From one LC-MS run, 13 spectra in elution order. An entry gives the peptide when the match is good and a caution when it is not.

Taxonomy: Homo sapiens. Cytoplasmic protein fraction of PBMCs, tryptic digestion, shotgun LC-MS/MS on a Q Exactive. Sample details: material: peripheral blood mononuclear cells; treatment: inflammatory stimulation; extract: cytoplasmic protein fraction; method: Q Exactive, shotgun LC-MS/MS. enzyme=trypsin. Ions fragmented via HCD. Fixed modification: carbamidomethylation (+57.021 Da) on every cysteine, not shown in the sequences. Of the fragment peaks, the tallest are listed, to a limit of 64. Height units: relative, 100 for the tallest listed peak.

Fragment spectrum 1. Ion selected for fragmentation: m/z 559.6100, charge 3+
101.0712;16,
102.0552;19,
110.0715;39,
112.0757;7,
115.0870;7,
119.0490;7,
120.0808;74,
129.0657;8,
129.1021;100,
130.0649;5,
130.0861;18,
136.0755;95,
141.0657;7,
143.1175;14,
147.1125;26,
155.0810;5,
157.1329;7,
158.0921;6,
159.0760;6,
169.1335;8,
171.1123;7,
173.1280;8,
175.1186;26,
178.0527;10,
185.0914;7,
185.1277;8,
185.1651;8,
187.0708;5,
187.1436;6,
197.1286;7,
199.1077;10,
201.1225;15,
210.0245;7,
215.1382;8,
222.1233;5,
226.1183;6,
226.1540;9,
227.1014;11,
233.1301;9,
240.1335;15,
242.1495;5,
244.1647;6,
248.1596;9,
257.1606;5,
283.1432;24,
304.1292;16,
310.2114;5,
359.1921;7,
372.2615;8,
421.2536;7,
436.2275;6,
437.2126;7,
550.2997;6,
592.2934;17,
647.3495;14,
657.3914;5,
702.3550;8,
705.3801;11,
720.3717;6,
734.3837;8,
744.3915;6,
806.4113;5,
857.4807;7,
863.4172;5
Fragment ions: 101.0712 [immonium Q] | 102.0552 [immonium E] | 120.0808 [immonium F] | 129.1021 [y1-18] | 130.0861 [y1-17] | 136.0755 [immonium Y] | 147.1125 [y1] | 248.1596 [y2] | 283.1432 [a2] | 359.1921 [y3-17] | 592.2934 [y5] | 705.3801 [y6]
Putative IDs:
  YFEKQFELSEQTK: very likely

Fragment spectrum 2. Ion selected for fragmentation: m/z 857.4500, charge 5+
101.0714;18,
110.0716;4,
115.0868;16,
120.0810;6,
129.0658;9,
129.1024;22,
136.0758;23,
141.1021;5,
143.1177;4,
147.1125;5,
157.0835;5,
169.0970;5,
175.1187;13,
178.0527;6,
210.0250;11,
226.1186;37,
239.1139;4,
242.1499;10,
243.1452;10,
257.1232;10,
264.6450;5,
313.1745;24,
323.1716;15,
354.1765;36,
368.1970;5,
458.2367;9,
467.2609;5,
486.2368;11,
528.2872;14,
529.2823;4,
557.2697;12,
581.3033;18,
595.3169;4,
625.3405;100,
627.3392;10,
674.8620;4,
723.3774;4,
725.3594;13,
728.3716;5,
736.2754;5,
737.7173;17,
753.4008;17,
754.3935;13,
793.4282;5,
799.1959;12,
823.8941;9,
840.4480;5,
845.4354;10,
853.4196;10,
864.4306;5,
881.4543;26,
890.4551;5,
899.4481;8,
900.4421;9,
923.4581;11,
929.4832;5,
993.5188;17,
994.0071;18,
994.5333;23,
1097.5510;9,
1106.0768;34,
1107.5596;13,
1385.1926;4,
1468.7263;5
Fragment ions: 101.0714 [immonium Q] | 110.0716 [immonium H] | 136.0758 [immonium Y] | 141.1021 [AP-28 internal] | 169.0970 [AP internal] | 175.1187 [y1] | 226.1186 [QP internal] | 242.1499 [LQ internal] | 257.1232 [QQ internal] | 264.6450 [y4^2] | 313.1745 [y5^2] | 323.1716 [PQP internal] | 354.1765 [QPQ internal] | 467.2609 [PLQQ internal] | 486.2368 [PPQY internal] | 528.2872 [y4] | 557.2697 [PPQYA internal] | 581.3033 [b5] | 595.3169 [PQQLQ internal] | 625.3405 [y5] | 723.3774 [PQQLQQ internal] | 737.7173 [b19^3] | 753.4008 [y6] | 864.4306 [y7-17] | 881.4543 [y7] | 899.4481 [b23^3] | 929.4832 [b16^2] | 993.5188 [b17^2] | 994.5333 [y8] | 1097.5510 [b19-17^2] | 1106.0768 [b19^2]
Putative IDs:
  KLSDHPPTLPLQQHQHQPQPPQYAPAPQQLQQPPQQR picked at isotope +1: very likely

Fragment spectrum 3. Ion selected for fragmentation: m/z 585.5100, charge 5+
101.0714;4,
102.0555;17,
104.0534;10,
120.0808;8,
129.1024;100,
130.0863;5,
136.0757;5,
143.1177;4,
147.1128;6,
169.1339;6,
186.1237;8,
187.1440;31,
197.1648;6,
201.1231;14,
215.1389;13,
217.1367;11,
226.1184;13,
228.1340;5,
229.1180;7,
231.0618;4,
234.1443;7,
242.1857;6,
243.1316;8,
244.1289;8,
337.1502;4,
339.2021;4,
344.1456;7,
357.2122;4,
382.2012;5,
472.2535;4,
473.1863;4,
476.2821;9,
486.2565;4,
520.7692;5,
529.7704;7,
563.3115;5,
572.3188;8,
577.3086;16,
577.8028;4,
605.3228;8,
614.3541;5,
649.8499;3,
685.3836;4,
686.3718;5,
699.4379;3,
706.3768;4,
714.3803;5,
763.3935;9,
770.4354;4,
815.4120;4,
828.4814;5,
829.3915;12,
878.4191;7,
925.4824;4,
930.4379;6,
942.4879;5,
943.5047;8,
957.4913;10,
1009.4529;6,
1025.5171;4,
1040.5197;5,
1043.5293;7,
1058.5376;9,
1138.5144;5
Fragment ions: 101.0714 [immonium Q] | 102.0555 [immonium E] | 104.0534 [immonium M] | 120.0808 [immonium F] | 129.1024 [y1-18] | 130.0863 [y1-17] | 147.1128 [y1] | 234.1443 [y2] | 382.2012 [y7^2] | 476.2821 [y4] | 605.3228 [y5] | 685.3836 [b6] | 706.3768 [y6] | 763.3935 [y7] | 878.4191 [y8] | 942.4879 [b8]
Putative IDs:
  [Carbamyl]-KLSVVDQEKVDKFMIELDGTENKSK: very likely

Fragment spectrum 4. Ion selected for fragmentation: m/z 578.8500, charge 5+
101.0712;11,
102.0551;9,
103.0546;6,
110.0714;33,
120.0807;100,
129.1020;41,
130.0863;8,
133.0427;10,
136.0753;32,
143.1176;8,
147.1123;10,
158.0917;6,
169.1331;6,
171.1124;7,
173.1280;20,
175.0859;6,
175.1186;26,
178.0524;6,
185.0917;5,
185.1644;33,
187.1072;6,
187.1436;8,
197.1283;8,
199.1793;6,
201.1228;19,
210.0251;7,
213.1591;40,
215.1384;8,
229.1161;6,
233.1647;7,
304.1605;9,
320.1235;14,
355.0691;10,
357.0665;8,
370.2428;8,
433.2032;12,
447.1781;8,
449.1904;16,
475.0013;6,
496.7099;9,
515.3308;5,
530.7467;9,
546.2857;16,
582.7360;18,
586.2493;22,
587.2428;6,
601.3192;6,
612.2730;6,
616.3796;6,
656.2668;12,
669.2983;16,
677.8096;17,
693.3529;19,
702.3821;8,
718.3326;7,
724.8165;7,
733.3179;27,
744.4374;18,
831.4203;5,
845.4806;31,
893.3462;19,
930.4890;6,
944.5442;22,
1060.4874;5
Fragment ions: 101.0712 [immonium Q] | 102.0551 [immonium E] | 110.0714 [immonium H] | 120.0807 [immonium F] | 133.0427 [immonium C(cam)] | 136.0753 [immonium Y] | 143.1176 [GL-28 internal] | 158.0917 [y1-17] | 171.1124 [GL internal] | 175.1186 [y1] | 320.1235 [FGD internal] | 370.2428 [b4] | 433.2032 [LFGD internal] | 447.1781 [y6^2] | 449.1904 [y3] | 496.7099 [y7^2] | 530.7467 [b9^2] | 582.7360 [y9^2] | 586.2493 [y4] | 612.2730 [b10^2] | 656.2668 [y10^2] | 669.2983 [b11^2] | 724.8165 [b12-17^2] | 733.3179 [y5] | 893.3462 [y6] | 1060.4874 [b9]
Putative IDs:
  KGLAYCETHYNQLFGDVCFHCNR picked at isotope +1: toss-up
  KGLAYCETHYNQ[Deamidated]LFGDVCFHCNR: toss-up
  KGLAYCETHYN[Deamidated]QLFGDVCFHCNR: long shot

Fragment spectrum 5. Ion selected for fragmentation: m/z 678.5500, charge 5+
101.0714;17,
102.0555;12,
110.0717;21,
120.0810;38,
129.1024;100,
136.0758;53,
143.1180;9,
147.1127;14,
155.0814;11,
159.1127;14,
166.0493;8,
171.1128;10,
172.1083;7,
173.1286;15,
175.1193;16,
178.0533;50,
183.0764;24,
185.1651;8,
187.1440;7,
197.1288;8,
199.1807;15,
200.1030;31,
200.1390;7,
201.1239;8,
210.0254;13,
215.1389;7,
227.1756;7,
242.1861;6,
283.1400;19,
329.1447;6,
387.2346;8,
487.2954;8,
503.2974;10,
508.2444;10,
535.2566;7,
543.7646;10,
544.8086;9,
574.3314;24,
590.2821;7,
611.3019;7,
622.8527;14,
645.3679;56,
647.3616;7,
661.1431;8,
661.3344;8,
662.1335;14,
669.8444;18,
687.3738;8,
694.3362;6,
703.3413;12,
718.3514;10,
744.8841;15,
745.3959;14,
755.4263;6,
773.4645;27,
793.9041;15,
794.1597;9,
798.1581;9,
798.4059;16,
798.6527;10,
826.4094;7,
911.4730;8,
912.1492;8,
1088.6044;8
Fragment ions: 101.0714 [immonium Q] | 102.0555 [immonium E] | 172.1083 [a2] | 175.1193 [y1] | 183.0764 [b2-17] | 200.1030 [b2] | 329.1447 [b3] | 387.2346 [y7^2] | 487.2954 [y9^2] | 503.2974 [y4] | 544.8086 [y10^2] | 574.3314 [y5] | 622.8527 [y12^2] | 645.3679 [y6] | 687.3738 [y13^2] | 744.8841 [y14^2] | 773.4645 [y7] | 911.4730 [y25^3] | 1088.6044 [y10]
Putative IDs:
  AQEEAKEAEMSRKELGLDEGVDSLKAAIQSR: very likely

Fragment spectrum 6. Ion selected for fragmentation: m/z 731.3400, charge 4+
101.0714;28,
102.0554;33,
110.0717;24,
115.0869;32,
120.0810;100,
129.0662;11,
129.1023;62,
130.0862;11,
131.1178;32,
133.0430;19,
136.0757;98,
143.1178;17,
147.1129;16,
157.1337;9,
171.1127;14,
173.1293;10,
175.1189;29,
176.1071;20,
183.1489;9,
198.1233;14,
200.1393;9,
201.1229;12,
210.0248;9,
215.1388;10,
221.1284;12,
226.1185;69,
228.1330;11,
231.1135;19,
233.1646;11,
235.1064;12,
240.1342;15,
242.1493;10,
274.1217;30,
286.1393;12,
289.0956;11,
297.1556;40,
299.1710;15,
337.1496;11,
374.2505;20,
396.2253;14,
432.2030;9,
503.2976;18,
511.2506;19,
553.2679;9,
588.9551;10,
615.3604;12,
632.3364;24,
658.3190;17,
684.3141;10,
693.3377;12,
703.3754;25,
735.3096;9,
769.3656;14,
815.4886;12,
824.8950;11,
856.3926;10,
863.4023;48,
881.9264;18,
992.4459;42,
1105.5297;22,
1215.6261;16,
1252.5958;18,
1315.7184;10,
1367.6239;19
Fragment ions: 101.0714 [immonium Q] | 102.0554 [immonium E] | 120.0810 [immonium F] | 129.1023 [y1-18] | 130.0862 [y1-17] | 133.0430 [immonium C(cam)] | 136.0757 [immonium Y] | 143.1178 [AV-28 internal] | 147.1129 [y1] | 171.1127 [AV internal] | 198.1233 [PQ-28 internal] | 226.1185 [PQ internal] | 274.1217 [b2] | 286.1393 [AVD internal] | 289.0956 [CQ internal] | 297.1556 [PQA internal] | 299.1710 [QAV internal] | 374.2505 [y3] | 396.2253 [PQAV internal] | 432.2030 [y7^2] | 503.2976 [y4] | 511.2506 [PQAVD internal] | 553.2679 [y9^2] | 632.3364 [y5] | 658.3190 [PQAVDF internal] | 684.3141 [y11^2] | 693.3377 [b5] | 703.3754 [y6] | 769.3656 [y13^2] | 856.3926 [b6] | 863.4023 [y7] | 881.9264 [y15^2] | 992.4459 [y8] | 1105.5297 [y9] | 1252.5958 [y10] | 1367.6239 [y11]
Putative IDs:
  LCQKYYSSEPQAVDFLECAEEARK picked at isotope +1: very likely

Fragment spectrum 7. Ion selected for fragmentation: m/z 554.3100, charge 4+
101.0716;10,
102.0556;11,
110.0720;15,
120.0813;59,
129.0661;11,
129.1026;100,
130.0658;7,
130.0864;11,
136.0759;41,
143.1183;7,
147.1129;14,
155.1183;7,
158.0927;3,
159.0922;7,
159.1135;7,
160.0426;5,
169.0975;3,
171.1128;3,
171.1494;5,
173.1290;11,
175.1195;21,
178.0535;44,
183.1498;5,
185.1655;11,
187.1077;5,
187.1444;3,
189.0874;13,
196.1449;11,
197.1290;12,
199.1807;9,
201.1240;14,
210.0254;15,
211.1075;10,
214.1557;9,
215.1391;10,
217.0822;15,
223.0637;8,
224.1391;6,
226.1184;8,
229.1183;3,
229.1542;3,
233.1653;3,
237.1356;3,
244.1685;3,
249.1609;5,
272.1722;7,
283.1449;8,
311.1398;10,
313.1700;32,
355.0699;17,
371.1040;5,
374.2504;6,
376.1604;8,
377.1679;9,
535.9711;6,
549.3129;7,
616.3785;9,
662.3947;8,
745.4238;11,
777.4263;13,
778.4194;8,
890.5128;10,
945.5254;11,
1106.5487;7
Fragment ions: 101.0716 [a1] | 102.0556 [immonium E] | 129.1026 [y1-18] | 130.0864 [y1-17] | 147.1129 [y1] | 214.1557 [a2] | 224.1391 [b2-18] | 244.1685 [y4^2] | 374.2504 [y3] | 616.3785 [y5] | 745.4238 [y6] | 945.5254 [y8]
Putative IDs:
  QIITDKDDLVKSIEELARK: very likely

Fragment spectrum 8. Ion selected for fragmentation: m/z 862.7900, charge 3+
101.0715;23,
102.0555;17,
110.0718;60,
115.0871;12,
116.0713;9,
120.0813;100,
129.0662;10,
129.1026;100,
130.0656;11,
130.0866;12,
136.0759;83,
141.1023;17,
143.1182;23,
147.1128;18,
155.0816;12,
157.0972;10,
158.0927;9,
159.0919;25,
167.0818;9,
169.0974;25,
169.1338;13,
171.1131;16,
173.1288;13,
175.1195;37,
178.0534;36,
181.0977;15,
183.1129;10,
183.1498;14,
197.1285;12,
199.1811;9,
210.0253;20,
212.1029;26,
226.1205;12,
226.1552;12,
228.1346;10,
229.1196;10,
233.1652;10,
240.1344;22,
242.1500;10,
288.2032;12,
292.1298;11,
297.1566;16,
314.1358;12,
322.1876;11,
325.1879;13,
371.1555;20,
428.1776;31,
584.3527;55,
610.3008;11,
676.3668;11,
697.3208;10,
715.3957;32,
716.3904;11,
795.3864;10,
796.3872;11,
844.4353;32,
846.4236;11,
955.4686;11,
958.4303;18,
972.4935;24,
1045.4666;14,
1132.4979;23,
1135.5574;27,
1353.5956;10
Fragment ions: 101.0715 [immonium Q] | 102.0555 [immonium E] | 120.0813 [immonium F] | 136.0759 [immonium Y] | 158.0927 [y1-17] | 175.1195 [y1] | 226.1552 [b2] | 288.2032 [y2] | 297.1566 [PAQ internal] | 325.1879 [PNL internal] | 584.3527 [y5] | 676.3668 [b12^2] | 715.3957 [y6] | 844.4353 [y7] | 955.4686 [y8-17] | 972.4935 [y8] | 1135.5574 [y9]
Putative IDs:
  KPKPNPNLLFSDVYQEMPAQLR picked at isotope +1: very likely

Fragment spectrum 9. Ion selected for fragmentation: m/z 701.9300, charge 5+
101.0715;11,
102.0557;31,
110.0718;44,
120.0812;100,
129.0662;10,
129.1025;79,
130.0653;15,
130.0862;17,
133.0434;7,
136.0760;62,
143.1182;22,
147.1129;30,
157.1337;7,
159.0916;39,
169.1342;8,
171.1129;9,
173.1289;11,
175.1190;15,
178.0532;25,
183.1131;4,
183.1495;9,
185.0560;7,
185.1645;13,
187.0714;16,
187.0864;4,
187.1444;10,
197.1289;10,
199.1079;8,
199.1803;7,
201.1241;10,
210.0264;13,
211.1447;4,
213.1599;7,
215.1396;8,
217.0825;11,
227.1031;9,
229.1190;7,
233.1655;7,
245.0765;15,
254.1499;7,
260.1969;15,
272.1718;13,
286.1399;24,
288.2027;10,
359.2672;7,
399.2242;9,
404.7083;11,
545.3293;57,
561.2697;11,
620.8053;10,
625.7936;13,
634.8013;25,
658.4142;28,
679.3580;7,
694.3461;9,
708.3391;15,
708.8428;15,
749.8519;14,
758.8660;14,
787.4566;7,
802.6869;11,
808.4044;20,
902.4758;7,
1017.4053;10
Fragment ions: 101.0715 [immonium Q] | 102.0557 [immonium E] | 110.0718 [immonium H] | 120.0812 [immonium F] | 129.0662 [AG internal] | 129.1025 [y1-18] | 130.0862 [y1-17] | 143.1182 [LG-28 internal] | 147.1129 [y1] | 159.0916 [immonium W] | 171.1129 [LG internal] | 185.1645 [VI-28 internal] | 187.0714 [DA internal] | 199.1079 [EP-28 internal] | 201.1241 [EV-28 internal] | 213.1599 [VI internal] | 217.0825 [ES internal] | 227.1031 [EP internal] | 229.1190 [EV internal] | 245.0765 [DE internal] | 260.1969 [y2] | 286.1399 [GEV internal] | 359.2672 [y3] | 399.2242 [LGEV internal] | 404.7083 [b6^2] | 545.3293 [y5] | 561.2697 [b9^2] | 625.7936 [b10-18^2] | 634.8013 [b10^2] | 658.4142 [y6] | 679.3580 [b5] | 708.3391 [b11^2] | 708.8428 [b11^2+i] | 749.8519 [b12-18^2] | 758.8660 [b12^2] | 787.4566 [y7] | 808.4044 [b6] | 902.4758 [y8]
Putative IDs:
  KRQHEEPESFFTWFTDHSDAGADELGEVIK: very likely

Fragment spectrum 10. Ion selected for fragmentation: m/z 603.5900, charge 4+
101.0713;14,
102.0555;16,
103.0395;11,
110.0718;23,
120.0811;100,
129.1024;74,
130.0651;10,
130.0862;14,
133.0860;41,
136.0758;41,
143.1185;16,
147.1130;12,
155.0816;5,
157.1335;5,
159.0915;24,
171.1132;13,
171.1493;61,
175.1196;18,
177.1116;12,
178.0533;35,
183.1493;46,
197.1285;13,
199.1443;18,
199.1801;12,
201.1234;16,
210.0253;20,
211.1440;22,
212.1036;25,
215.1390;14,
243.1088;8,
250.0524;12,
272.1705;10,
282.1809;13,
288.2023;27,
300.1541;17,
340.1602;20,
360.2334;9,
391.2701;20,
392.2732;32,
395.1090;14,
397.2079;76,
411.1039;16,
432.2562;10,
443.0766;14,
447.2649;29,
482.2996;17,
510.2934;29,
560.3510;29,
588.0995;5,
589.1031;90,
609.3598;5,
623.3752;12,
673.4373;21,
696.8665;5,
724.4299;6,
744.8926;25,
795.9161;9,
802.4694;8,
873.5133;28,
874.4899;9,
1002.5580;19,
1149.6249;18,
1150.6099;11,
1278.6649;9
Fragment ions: 101.0713 [immonium Q] | 102.0555 [immonium E] | 120.0811 [immonium F] | 129.1024 [y1-18] | 130.0862 [y1-17] | 147.1130 [y1] | 171.1493 [a2] | 199.1443 [b2] | 272.1705 [y5-17^2] | 282.1809 [PLA internal] | 300.1541 [LAD internal] | 340.1602 [PNQ internal] | 360.2334 [y3] | 391.2701 [b4-18] | 397.2079 [PLAD internal] | 447.2649 [y4] | 510.2934 [PLADI internal] | 560.3510 [y5] | 623.3752 [PLADII internal] | 673.4373 [y6] | 744.8926 [y13^2] | 802.4694 [y7] | 873.5133 [y8] | 1002.5580 [y9] | 1149.6249 [y10]
Putative IDs:
  VVPLADIITPNQFEAELLSGRK picked at isotope +1: very likely

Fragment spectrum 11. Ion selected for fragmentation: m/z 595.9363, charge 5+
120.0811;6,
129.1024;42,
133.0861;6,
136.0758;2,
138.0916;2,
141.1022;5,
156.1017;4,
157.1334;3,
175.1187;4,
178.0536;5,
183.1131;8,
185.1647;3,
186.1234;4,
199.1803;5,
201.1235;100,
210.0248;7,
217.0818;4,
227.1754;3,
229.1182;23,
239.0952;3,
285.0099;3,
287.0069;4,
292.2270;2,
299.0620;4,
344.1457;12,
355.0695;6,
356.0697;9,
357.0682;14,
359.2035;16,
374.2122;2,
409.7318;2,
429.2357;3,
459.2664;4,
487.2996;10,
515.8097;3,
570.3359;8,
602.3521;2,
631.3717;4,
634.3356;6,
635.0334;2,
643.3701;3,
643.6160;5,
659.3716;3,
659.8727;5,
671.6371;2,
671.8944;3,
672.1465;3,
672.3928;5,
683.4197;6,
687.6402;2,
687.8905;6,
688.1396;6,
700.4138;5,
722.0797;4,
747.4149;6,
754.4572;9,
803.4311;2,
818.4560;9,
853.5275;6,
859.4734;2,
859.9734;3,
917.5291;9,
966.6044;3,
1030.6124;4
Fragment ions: 120.0811 [immonium F] | 175.1187 [y1] | 186.1234 [GK internal] | 199.1803 [LL-28 internal] | 201.1235 [a2] | 217.0818 [SE internal] | 227.1754 [LL internal] | 229.1182 [b2] | 344.1457 [LDD internal] | 359.2035 [y3] | 374.2122 [y6^2] | 409.7318 [y7^2] | 459.2664 [y8^2] | 487.2996 [y4] | 515.8097 [y9^2] | 570.3359 [y5-64] | 634.3356 [y5] | 683.4197 [y6-64] | 747.4149 [y6] | 754.4572 [y7-64] | 818.4560 [y7] | 853.5275 [y8-64] | 917.5291 [y8] | 966.6044 [y9-64] | 1030.6124 [y9]
Putative IDs:
  DLLDDLKSELTGKFEKLIVALM[Oxidation]KPSR: very likely

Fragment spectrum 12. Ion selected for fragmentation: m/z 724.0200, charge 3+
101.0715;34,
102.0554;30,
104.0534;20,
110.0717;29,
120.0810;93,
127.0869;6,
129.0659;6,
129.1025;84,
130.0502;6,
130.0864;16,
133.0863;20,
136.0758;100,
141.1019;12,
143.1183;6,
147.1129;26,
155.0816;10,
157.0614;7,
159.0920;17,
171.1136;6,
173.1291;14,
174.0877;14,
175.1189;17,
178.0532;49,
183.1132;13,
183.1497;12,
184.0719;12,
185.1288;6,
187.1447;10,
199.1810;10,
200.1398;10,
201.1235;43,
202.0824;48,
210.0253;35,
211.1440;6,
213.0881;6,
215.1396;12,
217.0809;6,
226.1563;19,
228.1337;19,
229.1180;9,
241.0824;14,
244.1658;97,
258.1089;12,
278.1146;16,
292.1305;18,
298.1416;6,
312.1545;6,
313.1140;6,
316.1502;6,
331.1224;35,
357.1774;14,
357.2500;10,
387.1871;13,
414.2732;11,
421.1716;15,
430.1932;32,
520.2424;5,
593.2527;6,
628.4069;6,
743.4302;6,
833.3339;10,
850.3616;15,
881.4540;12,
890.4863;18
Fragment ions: 101.0715 [immonium Q] | 102.0554 [immonium E] | 104.0534 [immonium M] | 120.0810 [immonium F] | 129.1025 [y1-18] | 130.0864 [y1-17] | 136.0758 [immonium Y] | 143.1183 [LG-28 internal] | 147.1129 [y1] | 171.1136 [LG internal] | 174.0877 [a2] | 183.1497 [IP-28 internal] | 184.0719 [b2-18] | 187.1447 [TL-28 internal] | 201.1235 [EV-28 internal] | 202.0824 [b2] | 211.1440 [IP internal] | 215.1396 [TL internal] | 217.0809 [SE internal] | 226.1563 [y2-18] | 229.1180 [EV internal] | 244.1658 [y2] | 258.1089 [QE internal] | 292.1305 [YQ internal] | 298.1416 [SEV-18 internal] | 313.1140 [b3-18] | 316.1502 [SEV internal] | 331.1224 [b3] | 357.1774 [QEV internal] | 357.2500 [y3] | 387.1871 [DTLG internal] | 414.2732 [y4] | 421.1716 [YQE internal] | 430.1932 [b4] | 520.2424 [EVYQ internal] | 593.2527 [b5] | 628.4069 [y6] | 743.4302 [y7] | 833.3339 [b7-17] | 850.3616 [b7] | 890.4863 [y8]
Putative IDs:
  NSEVYQEVQ[Deamidated]AMFDTLGIPK: toss-up
  NSEVYQEVQAMFDTLGIPK picked at isotope +1: toss-up

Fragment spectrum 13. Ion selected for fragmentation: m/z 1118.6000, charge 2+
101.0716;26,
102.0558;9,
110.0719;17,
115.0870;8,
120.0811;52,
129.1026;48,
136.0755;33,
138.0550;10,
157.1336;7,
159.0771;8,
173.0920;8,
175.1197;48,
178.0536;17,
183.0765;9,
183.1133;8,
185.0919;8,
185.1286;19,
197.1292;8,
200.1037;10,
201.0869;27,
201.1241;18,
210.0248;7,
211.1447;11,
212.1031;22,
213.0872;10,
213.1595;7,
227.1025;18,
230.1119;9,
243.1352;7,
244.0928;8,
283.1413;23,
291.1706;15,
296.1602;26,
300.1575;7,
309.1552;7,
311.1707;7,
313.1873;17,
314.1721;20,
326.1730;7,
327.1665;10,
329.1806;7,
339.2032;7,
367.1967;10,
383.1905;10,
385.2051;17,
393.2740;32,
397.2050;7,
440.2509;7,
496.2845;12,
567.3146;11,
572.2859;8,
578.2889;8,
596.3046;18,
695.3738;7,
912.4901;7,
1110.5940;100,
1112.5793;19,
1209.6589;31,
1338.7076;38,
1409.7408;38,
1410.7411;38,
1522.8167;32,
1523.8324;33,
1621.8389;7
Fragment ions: 101.0716 [immonium Q] | 102.0558 [a1] | 120.0811 [immonium F] | 136.0755 [immonium Y] | 157.1336 [AL-28 internal] | 173.0920 [a2] | 175.1197 [y1] | 183.0765 [b2-18] | 183.1133 [TV-18 internal] | 185.1286 [AL internal] | 197.1292 [VP internal] | 200.1037 [AQ internal] | 201.0869 [b2] | 201.1241 [TV internal] | 212.1031 [QT-18 internal] | 213.1595 [VL internal] | 230.1119 [QT internal] | 296.1602 [b3-18] | 300.1575 [AEV internal] | 309.1552 [PTQ-18 internal] | 311.1707 [QTV-18 internal] | 313.1873 [LAQ internal] | 314.1721 [b3] | 326.1730 [EVP internal] | 327.1665 [PTQ internal] | 329.1806 [QTV internal] | 367.1967 [b4-18] | 385.2051 [b4] | 397.2050 [AEVP internal] | 440.2509 [PTQL internal] | 572.2859 [y4] | 596.3046 [b6-18] | 695.3738 [b7-18] | 912.4901 [y7] | 1110.5940 [y9] | 1209.6589 [y10] | 1338.7076 [y11] | 1409.7408 [y12] | 1410.7411 [y12+i] | 1522.8167 [y13] | 1523.8324 [y13+i]
Putative IDs:
  EALAQTVLAEVPTQLVSYFR picked at isotope +1: very likely